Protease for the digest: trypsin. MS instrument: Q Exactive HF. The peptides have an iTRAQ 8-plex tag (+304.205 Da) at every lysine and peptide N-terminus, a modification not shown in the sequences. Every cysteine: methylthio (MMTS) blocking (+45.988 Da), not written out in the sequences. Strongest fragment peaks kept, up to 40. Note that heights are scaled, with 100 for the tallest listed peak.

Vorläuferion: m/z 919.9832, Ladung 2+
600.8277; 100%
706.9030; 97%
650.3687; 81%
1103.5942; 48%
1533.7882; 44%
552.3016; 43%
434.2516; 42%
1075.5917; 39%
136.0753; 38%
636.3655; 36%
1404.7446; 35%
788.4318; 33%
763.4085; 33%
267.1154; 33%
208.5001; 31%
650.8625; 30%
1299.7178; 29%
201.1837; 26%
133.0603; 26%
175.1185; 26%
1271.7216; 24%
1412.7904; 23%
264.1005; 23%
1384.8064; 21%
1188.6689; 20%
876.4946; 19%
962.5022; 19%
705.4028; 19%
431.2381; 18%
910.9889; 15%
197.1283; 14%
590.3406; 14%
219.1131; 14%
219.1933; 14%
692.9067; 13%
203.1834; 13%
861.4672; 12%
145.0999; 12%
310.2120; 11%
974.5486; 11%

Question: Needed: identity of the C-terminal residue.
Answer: Asparagine, N.

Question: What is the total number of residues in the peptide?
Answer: 13 residues long.

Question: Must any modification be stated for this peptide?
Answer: No, nothing to report.

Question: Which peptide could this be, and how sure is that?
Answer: GIDRDLEPVLYMN, secure

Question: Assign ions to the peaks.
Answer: {"y1": 133.0603, "Imm-Y": 136.0753, "PV internal": 197.1283, "y2": 264.1005, "PVL internal": 310.2120, "b7(2+)": 552.3016, "b3": 590.3406, "b8(2+)": 600.8277, "b9(2+)": 650.3687, "b10(2+)": 706.9030, "b11(2+)": 788.4318, "b5": 861.4672, "b6": 974.5486, "b7": 1103.5942, "a9": 1271.7216, "b9": 1299.7178, "a10": 1384.8064, "b10": 1412.7904}

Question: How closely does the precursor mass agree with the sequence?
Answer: The m/z should be 919.9848 in theory, so the error is -1.8 ppm.